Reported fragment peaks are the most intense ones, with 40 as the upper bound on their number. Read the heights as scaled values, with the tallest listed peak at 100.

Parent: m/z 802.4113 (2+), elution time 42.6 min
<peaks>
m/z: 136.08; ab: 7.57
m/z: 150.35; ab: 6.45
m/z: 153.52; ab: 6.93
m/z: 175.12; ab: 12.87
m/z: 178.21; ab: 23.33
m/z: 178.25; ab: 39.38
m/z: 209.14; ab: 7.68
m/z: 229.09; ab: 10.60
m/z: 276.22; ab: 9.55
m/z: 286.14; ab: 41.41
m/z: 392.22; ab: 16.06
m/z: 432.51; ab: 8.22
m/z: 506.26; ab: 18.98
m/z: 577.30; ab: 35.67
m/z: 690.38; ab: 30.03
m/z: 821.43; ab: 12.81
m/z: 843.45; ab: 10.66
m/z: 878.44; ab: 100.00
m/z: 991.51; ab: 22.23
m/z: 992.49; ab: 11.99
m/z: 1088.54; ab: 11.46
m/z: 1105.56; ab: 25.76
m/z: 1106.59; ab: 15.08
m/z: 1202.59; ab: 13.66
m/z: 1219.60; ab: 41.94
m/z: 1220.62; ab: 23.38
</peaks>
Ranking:
* GDLVNNLGMIANSGTK: near certain
Molecular formula: C66H114N20O24S
Theoretical neutral mass: 1602.8036 Da
Mass error: +2.8 ppm
Share of listed intensity explained: 68%
Bonds covered: 10 of 15
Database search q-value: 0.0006
Stretches of unproven order: G1-L3, S13-K16
Matched peaks:
y9	878.44
y12	1219.60
b3	286.14
y6	577.30
y7	690.38
y11	1105.56
y10	991.51
y5	506.26
y4	392.22
y12-NH3	1202.59
y8	821.43
y11-NH3	1088.54
int(NN)	229.09

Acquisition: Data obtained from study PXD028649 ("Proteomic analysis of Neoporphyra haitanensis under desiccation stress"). Origin (species): Pyropia haitanensis. Sample details: material: thalli; treatment: hydrated (control). Proteins were subjected to digestion with trypsin. Instrument: Orbitrap Fusion Lumos, HCD.